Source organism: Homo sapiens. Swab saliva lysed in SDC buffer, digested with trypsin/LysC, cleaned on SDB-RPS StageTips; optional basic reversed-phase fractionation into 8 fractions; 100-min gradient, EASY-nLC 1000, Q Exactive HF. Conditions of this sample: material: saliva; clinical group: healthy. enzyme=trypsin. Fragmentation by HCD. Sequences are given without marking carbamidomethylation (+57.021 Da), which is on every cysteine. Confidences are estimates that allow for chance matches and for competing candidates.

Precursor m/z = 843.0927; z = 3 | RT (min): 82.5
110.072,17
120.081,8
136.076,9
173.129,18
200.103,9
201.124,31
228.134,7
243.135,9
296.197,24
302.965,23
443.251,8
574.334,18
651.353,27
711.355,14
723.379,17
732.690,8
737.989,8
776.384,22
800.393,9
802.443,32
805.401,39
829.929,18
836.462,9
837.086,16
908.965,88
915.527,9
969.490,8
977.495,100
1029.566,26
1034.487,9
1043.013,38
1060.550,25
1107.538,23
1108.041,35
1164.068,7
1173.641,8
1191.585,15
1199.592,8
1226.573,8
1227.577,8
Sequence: ISIEMHGTLEDQLSHLRQYEK (confidence 99%)
Theoretical neutral mass: 2526.2537 Da; Precursor mass error: +1.0 ppm; Intensity explained: 76%; Protein: Alpha-actinin-1 (ACTN1, P12814); Residues: 656-676; Taxon: Homo sapiens; Observed mass: 2526.256 Da; Residues whose order the peaks leave open: G7-T8, L9-D11, S14-H15, R17-K21
Assigned peaks:
110.072,17 imm H
120.081,8 ?
136.076,9 imm Y
173.129,18 a2
200.103,9 ?
201.124,31 b2
228.134,7 ?
243.135,9 internal IE
296.197,24 b3-H2O
302.965,23 ?
443.251,8 b4
574.334,18 ?
651.353,27 y10 2+
711.355,14 b6
723.379,17 y5
732.690,8 ?
737.989,8 ?
776.384,22 y19 3+
800.393,9 ?
802.443,32 ?
805.401,39 y20 3+
829.929,18 y13 2+
836.462,9 y6
837.086,16 precursor-H2O 3+
908.965,88 y15 2+
915.527,9 ?
969.490,8 ?
977.495,100 y16 2+
1029.566,26 ?
1034.487,9 ?
1043.013,38 y17 2+
1060.550,25 y8
1107.538,23 y18 2+
1108.041,35 y18 2+ 13C
1164.068,7 y19 2+
1173.641,8 y9
1191.585,15 ?
1199.592,8 ?
1226.573,8 b11
1227.577,8 b11 13C